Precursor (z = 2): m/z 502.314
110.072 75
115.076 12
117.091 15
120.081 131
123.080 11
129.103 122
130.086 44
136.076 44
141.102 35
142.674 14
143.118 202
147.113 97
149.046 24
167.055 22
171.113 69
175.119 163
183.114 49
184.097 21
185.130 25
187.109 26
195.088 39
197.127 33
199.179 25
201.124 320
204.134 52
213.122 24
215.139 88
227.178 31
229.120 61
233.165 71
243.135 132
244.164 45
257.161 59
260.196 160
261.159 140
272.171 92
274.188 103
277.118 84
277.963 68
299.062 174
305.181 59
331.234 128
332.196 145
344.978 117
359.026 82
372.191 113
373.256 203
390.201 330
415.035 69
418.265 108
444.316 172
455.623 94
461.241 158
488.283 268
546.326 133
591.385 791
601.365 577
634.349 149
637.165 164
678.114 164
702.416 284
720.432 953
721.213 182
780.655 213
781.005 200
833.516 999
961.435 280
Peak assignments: 147.113 -> y1; 260.196 -> y2; 331.234 -> y3; 444.316 -> y4; 591.385 -> y5; 720.432 -> y6; 833.516 -> y7; 171.113 -> b2; 129.103 -> y1-H2O; 130.086 -> y1-NH3; 702.416 -> y6-H2O; 143.118 -> a2; 332.196 -> int FLA; 372.191 -> int LEF-H2O; 390.201 -> int LEF; 461.241 -> int EFLA; 120.081 -> immonium F
Interpretation: GLLEFLALK (very strong)
Mods: none
Monoisotopic mass: 1002.6114 Da
Protein: Uncharacterized protein (BN1205_030090, V5B672)
Protein positions: 365-373

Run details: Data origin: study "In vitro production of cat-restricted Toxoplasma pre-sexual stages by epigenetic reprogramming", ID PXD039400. Species in the dataset: Homo sapiens and Toxoplasma gondii RH. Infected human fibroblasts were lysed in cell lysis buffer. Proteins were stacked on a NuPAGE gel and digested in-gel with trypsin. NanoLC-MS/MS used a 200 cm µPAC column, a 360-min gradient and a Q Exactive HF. Conditions of this sample: strain: RH AP2XII-1 mAID / AP2XI-2 mAID; material: infected human foreskin fibroblast cells; genotype: AP2XII-1 and AP2XI-2 conditional double knockdown (auxin-inducible degron); treatment: indole-3-acetic acid (AP2 depletion); time: 48 h; medium: DMEM with 10% fetal bovine serum. Digested with trypsin. The mass spectrometer was Q Exactive HF.